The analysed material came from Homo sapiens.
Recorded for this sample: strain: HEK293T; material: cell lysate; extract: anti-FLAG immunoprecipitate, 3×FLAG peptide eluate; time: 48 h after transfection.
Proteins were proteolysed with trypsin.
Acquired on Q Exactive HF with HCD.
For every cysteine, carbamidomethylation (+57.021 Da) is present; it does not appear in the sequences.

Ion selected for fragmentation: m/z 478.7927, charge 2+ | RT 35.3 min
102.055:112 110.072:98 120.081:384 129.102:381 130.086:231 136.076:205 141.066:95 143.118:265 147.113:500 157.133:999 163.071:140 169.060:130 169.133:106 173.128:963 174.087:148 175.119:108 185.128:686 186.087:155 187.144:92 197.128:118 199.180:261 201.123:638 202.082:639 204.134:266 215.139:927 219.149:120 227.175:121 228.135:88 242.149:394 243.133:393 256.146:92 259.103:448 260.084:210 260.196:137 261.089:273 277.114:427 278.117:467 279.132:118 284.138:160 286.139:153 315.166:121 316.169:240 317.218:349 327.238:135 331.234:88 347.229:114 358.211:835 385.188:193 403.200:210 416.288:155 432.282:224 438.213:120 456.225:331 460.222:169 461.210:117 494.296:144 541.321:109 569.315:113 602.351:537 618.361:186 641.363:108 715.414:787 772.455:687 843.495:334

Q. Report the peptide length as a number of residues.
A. Residues: 10.

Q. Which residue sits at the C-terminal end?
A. Residue: lysine (K).

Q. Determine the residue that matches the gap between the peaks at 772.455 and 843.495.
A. Observed difference: 71.040. Matching residue: alanine (A). Residue mass: 71.037.

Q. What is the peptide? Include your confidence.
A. LAGIGEVLGK [firm, 99%]

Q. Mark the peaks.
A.
157.133  a2
772.455  y8
185.128  b2
602.351  y6
147.113  y1
242.149  b3
129.102  y1-H2O
317.218  y3
843.495  y9
204.134  y2
130.086  y1-NH3
416.288  y4
286.139  internal GEV
102.055  immonium E
228.135  internal GIG

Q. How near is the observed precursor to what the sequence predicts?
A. m/z calculated: 478.7924. Resulting error: +0.6 ppm.

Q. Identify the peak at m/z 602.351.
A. m/z 602.351 corresponds to y6, i.e. the last 6 residues (GEVLGK), charge 1+.

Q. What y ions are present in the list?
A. y1, y2, y3, y4, y6, y8 and y9.